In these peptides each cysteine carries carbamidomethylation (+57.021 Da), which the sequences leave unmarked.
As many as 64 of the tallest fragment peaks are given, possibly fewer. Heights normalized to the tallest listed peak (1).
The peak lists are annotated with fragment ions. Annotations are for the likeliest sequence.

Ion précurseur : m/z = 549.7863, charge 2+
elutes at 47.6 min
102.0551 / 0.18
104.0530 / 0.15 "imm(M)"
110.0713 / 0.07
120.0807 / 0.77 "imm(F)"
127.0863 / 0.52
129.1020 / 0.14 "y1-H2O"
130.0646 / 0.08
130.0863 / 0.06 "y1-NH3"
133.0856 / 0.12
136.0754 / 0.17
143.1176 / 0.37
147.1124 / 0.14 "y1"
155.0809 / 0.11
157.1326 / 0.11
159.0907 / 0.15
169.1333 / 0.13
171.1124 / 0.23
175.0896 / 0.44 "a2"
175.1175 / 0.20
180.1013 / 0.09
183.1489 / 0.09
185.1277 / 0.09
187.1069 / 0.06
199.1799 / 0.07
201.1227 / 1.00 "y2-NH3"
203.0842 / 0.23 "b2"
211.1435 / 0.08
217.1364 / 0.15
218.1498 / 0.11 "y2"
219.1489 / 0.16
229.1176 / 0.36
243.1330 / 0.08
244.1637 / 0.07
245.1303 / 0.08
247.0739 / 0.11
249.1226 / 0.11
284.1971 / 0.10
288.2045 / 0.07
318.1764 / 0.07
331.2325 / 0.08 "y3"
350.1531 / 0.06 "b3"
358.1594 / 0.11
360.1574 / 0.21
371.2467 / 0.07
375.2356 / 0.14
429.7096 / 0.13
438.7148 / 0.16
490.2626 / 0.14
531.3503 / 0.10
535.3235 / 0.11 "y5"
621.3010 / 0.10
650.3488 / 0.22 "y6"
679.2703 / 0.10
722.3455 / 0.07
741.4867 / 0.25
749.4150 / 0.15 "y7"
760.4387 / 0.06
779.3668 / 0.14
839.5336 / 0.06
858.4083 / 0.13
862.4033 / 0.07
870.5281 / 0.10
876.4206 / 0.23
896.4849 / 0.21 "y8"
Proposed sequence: AMFVDFGLAK 99%
Modified residues: none
Precursor mass error: +0.1 ppm
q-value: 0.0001
Order taken from the database: A1-M2, F6-G7

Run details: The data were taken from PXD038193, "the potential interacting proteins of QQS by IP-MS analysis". The sample was obtained from Arabidopsis thaliana. Recorded for this sample: material: anthers; time: flower stage 12-15; genotype: wild type; extract: anti-FLAG immunoprecipitation. Proteins were cut into peptides with trypsin. The measurements used LTQ as the mass spectrometer and HCD for fragmentation.